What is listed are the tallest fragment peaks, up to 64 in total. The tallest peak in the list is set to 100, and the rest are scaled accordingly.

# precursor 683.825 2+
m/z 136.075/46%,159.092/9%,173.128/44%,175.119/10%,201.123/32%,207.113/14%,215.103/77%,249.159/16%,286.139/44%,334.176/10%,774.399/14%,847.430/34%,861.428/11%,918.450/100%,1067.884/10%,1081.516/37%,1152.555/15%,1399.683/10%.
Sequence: VDAYGSLEDLER
Assignment confidence: secure
Molecular formula: C58H91N15O23; Monoisotopic mass: 1365.6412 Da; Bond coverage: 6 of 11; Protein match: Isoleucine--tRNA ligase (ileS, A0A4Y4B5N8); Order not shown by the fragments: V1-D2, L7-E11
Peak assignments:
136.075 imm(Y)
173.128 int. SL-CO
175.119 y1
201.123 int. SL
215.103 b2
286.139 b3
774.399 y6
861.428 y7
918.450 y8
1081.516 y9
1152.555 y10

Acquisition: Material from Microbacterium sp. was analysed. Digestion was done with trypsin. The instrument in this experiment was Q Exactive HF.